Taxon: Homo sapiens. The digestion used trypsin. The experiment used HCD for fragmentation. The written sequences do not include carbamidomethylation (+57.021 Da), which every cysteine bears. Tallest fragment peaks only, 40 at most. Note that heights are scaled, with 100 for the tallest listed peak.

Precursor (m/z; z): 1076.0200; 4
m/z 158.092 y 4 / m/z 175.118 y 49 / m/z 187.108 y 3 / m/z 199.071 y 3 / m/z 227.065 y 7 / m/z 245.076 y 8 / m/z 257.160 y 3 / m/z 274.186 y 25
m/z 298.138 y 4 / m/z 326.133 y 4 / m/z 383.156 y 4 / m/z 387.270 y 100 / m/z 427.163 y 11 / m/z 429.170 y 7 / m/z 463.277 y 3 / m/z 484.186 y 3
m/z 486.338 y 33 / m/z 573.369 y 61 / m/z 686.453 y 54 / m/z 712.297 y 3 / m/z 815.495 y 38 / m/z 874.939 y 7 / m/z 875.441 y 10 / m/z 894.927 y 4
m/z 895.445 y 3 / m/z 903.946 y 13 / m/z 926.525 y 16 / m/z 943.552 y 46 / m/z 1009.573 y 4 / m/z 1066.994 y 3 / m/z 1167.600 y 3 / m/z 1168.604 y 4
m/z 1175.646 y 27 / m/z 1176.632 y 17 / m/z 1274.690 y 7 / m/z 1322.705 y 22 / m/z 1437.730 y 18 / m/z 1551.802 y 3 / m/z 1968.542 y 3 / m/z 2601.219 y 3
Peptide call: ESPTLDKTCPFLERVYREDVGPCLDFTMQELSVLVR with an M+1 precursor, probability 0.90
Calculated mass: 4299.1014 Da
Share of listed intensity explained: 82%
From protein: Guanine nucleotide exchange factor for Rab-3A (RAB3IL1, Q8TBN0)
Taxon: Homo sapiens
Measured neutral mass: 4300.051 Da (M+1 peak)
Explained peaks:
387.27: y_3
573.37: y_5
686.45: y_6
175.12: y_1
943.55: y_8
815.50: y_7
486.34: y_4
1175.65: y_10
274.19: y_2
1322.71: y_11
1437.73: y_12
926.53: y_8-NH3
245.08: int ED
227.07: int ED-H2O
158.09: y_1-NH3
257.16: y_2-NH3
463.28: y_8-H2O++
187.11: int SV
199.07: b_2-H2O
895.45: y_15-H2O++